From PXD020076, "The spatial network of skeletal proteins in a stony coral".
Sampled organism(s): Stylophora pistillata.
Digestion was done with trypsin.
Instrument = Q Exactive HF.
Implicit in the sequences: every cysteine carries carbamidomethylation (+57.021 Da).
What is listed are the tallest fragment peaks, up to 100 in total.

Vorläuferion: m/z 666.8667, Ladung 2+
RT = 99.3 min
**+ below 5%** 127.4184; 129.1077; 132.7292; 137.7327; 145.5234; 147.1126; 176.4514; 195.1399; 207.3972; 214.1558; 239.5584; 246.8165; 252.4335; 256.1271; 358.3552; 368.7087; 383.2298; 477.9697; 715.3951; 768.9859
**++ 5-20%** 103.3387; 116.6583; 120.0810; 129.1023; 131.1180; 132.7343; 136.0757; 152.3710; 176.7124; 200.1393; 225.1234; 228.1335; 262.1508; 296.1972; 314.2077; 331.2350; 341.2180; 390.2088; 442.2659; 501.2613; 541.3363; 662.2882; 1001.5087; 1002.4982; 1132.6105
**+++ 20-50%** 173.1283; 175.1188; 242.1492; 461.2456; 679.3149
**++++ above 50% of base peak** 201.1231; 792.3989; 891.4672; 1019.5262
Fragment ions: 175.1188 is y1 | 262.1508 is y2 | 390.2088 is y3 | 461.2456 is y4 | 679.3149 is y5 | 792.3989 is y6 | 891.4672 is y7 | 1019.5262 is y8 | 1132.6105 is y9 | 201.1231 is b2 | 314.2077 is b3 | 442.2659 is b4 | 541.3363 is b5 | 662.2882 is y5-NH3 | 1001.5087 is y8-H2O | 1002.4982 is y8-NH3 | 501.2613 is y8-H2O(2+) | 296.1972 is b3-H2O | 173.1283 is a2 | 200.1393 is int. QV-CO | 214.1558 is int. LQ-CO | 228.1335 is int. QV | 242.1492 is int. LQ | 341.2180 is int. LQV
Rank 1: SLLQVLW(diox)AQSR (90%)
Modified residues: dioxidation on W7
Elemental formula: C59H97N17O18
Theoretical neutral mass: 1331.7197 Da
Precursor mass error: -0.7 ppm
Bonds covered: 9 of 10
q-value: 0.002
From protein: Stabilin-2 (STAB2, A0A2B4S9A7)
Location: 350-360
Neutral mass: 1331.719 Da
Residues the ladder does not order: S1-L2